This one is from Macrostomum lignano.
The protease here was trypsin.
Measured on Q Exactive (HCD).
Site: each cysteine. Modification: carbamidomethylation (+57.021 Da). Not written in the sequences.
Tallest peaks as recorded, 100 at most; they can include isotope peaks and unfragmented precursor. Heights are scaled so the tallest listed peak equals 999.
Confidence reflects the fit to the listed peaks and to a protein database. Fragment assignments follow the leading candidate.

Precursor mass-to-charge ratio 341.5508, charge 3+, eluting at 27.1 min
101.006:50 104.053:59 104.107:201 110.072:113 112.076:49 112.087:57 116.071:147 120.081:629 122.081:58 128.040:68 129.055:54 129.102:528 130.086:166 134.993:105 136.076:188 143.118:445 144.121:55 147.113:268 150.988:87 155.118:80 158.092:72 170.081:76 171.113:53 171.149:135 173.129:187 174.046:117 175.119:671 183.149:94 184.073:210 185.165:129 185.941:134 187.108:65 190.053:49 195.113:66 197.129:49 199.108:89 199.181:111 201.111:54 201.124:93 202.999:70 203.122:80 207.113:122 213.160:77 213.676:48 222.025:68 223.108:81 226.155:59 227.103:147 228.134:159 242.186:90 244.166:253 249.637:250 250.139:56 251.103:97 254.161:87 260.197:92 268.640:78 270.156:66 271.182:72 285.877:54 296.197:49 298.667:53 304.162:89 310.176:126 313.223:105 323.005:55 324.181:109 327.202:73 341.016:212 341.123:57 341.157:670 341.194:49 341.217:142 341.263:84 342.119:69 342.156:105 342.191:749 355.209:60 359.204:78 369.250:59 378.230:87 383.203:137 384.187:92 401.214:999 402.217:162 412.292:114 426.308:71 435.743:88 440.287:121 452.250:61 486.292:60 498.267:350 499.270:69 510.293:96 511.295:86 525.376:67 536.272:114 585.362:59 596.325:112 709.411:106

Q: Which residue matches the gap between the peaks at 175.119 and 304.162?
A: The step is 129.043; glutamate (E) has residue mass 129.043 and matches it.

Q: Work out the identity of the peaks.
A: [(175.119, "y_1 +R"), (304.162, "y_2 +E"), (401.214, "y_3 +P"), (201.111, "y_3++"), (498.267, "y_4 +P"), (249.637, "y_4++"), (242.186, "b_2 +IK"), (525.376, "b_5 +IVA"), (158.092, "y_1-NH3"), (383.203, "y_3-H2O"), (384.187, "y_3-NH3"), (412.292, "internal-KIVA"), (112.087, "Imm-R-NH3"), (250.139, "y_4++ isotope"), (402.217, "y_3 isotope"), (499.270, "y_4 isotope")]

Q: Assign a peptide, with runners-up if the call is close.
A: IKIVAPPER
Reliability: 98%